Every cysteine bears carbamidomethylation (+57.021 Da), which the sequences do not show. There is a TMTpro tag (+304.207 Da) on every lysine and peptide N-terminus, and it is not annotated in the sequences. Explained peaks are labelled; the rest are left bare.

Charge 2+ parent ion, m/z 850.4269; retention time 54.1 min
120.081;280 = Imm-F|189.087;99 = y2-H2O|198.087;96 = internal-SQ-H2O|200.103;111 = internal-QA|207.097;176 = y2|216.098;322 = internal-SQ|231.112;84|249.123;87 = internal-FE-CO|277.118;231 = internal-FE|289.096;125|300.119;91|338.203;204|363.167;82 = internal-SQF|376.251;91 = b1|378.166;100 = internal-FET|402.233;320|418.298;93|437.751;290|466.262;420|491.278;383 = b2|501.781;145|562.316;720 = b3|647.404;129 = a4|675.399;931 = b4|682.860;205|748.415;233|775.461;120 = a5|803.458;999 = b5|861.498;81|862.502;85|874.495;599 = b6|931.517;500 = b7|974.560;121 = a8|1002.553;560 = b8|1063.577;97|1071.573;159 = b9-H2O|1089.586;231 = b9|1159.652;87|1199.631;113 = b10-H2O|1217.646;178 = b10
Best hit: ADALQAGASQFETS [99%]
Share of listed intensity explained: 74%; Bonds covered: 11 of 13; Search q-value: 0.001; Neutral mass: 1698.839 Da; Order not fixed by the main ion series: F11-E12, T13-S14

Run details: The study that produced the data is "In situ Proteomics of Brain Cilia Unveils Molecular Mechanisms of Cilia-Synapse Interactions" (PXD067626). The origin of the sample is Mus musculus. Digestion: trypsin. Fragmentation type: HCD.